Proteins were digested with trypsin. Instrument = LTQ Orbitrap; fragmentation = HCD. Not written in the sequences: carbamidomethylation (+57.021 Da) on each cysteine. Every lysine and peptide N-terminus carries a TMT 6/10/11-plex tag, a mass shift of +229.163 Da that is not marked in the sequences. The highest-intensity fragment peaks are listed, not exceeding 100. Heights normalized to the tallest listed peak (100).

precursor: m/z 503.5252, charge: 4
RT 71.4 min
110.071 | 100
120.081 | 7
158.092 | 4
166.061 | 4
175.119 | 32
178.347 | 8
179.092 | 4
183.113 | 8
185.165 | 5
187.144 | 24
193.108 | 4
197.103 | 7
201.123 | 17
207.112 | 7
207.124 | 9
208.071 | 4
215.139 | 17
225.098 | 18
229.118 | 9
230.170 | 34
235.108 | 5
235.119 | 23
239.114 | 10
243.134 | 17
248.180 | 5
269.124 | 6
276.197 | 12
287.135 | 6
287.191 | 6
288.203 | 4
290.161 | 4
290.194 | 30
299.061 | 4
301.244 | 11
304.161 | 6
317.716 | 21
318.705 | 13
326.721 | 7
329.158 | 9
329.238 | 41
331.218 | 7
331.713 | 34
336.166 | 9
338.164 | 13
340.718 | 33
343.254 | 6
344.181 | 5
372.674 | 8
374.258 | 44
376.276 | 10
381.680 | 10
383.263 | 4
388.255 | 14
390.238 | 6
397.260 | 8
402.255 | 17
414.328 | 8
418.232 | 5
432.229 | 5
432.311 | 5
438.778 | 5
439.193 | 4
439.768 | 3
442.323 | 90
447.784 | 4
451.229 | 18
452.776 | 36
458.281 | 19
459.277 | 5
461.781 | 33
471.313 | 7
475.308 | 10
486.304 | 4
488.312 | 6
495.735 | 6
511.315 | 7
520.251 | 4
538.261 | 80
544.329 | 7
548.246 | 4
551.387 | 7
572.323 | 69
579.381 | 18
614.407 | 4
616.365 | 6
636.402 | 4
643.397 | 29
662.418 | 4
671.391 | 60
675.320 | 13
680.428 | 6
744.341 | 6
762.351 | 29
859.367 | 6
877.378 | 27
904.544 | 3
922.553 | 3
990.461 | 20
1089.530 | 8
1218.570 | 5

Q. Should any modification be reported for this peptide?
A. No reportable modification.

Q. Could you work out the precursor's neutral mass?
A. First m/z − 1.00728, then × 4: 2010.072 Da.

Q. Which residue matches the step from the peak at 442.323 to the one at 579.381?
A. The gap equals 137.058 and corresponds to histidine (H), which has a residue mass of 137.059.

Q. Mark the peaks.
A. 110.071 [immonium H], 120.081 [immonium F], 158.092 [y1-NH3], 175.119 [y1], 187.144 [int TL-CO], 197.103 [int SH-CO], 201.123 [int EV-CO], 207.112 [int SF-CO], 215.139 [int TL], 225.098 [int SH], 229.118 [int EV], 230.170 [cleaved tag], 235.108 [int SF], 239.114 [int HT], 243.134 [int LE], 287.135 [y2-NH3], 290.194 [b3^2], 301.244 [a1], 304.161 [y2], 329.158 [y5-H2O^2], 329.238 [b1], 331.713 [b4-H2O^2], 338.164 [y5^2], 340.718 [b4^2], 344.181 [int TLE], 372.674 [y6-H2O^2], 381.680 [y6^2], 388.255 [b5-H2O^2], 397.260 [b5^2], 414.328 [a2], 439.193 [y7^2], 442.323 [b2], 451.229 [y3], 452.776 [b6-H2O^2], 461.781 [b6^2], 495.735 [y8^2], 511.315 [b7^2], 520.251 [y4-H2O], 538.261 [y4], 551.387 [a3], 579.381 [b3], 616.365 [b9-H2O^2], 662.418 [b4-H2O], 675.320 [y5], 680.428 [b4], 744.341 [y6-H2O], 762.351 [y6], 859.367 [y7-H2O], 877.378 [y7], 904.544 [b6-H2O], 922.553 [b6], 990.461 [y8], 1089.530 [y9], 1218.570 [y10]

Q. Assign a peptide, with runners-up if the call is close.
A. VLHTLEVLDSHSFER
Conf.: secure, 99%

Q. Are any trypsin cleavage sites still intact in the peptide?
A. Zero missed sites.